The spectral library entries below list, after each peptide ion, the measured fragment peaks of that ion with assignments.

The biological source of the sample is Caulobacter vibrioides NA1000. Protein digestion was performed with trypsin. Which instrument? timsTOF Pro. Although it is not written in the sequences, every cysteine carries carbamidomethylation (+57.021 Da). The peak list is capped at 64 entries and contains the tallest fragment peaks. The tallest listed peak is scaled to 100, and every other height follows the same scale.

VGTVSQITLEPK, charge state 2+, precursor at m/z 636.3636
m/z = 240.136 ab = 11 assignment = b3-H2O, m/z = 244.166 ab = 18 assignment = y2, m/z = 258.145 ab = 16 assignment = b3, m/z = 311.207 ab = 20, m/z = 329.219 ab = 12,
m/z = 339.201 ab = 19 assignment = b4-H2O, m/z = 345.180 ab = 4 assignment = int(GTVS), m/z = 355.196 ab = 11 assignment = y3-H2O, m/z = 357.204 ab = 4, m/z = 372.151 ab = 10,
m/z = 373.208 ab = 24 assignment = y3, m/z = 399.226 ab = 4, m/z = 426.234 ab = 11 assignment = b5-H2O, m/z = 444.240 ab = 3, m/z = 455.230 ab = 4,
m/z = 457.255 ab = 7, m/z = 486.292 ab = 14 assignment = y4, m/z = 531.765 ab = 3, m/z = 538.261 ab = 4, m/z = 554.293 ab = 8 assignment = b6-H2O,
m/z = 555.277 ab = 5 assignment = b6-NH3, m/z = 558.315 ab = 4 assignment = y10²⁺, m/z = 558.823 ab = 6, m/z = 567.309 ab = 10, m/z = 571.299 ab = 10,
m/z = 577.825 ab = 11 assignment = y11-H2O²⁺, m/z = 585.324 ab = 3, m/z = 586.320 ab = 5, m/z = 587.340 ab = 47 assignment = y5, m/z = 602.325 ab = 10,
m/z = 618.348 ab = 5, m/z = 627.835 ab = 3, m/z = 667.375 ab = 4 assignment = b7-H2O, m/z = 668.360 ab = 6 assignment = b7-NH3, m/z = 672.354 ab = 9,
m/z = 685.391 ab = 9 assignment = b7, m/z = 700.405 ab = 8, m/z = 700.424 ab = 43 assignment = y6, m/z = 715.408 ab = 15, m/z = 750.416 ab = 4,
m/z = 768.419 ab = 4 assignment = b8-H2O, m/z = 770.412 ab = 6, m/z = 770.430 ab = 3, m/z = 786.448 ab = 23, m/z = 811.462 ab = 7 assignment = y7-NH3,
m/z = 828.481 ab = 30 assignment = y7, m/z = 881.510 ab = 5 assignment = b9-H2O, m/z = 897.468 ab = 6, m/z = 899.525 ab = 11 assignment = b9, m/z = 910.483 ab = 4,
m/z = 915.514 ab = 100 assignment = y8, m/z = 970.564 ab = 12, m/z = 996.554 ab = 4, m/z = 1010.541 ab = 5, m/z = 1014.584 ab = 40 assignment = y9,
m/z = 1028.551 ab = 6, m/z = 1097.614 ab = 32 assignment = y10-H2O, m/z = 1115.631 ab = 8 assignment = y10, m/z = 1155.618 ab = 4 assignment = y11-NH3, m/z = 1172.652 ab = 24 assignment = y11,
m/z = 1209.690 ab = 5, m/z = 1236.694 ab = 6, m/z = 1253.711 ab = 69, m/z = 1271.718 ab = 32 assignment = precursor
P(correct): 0.99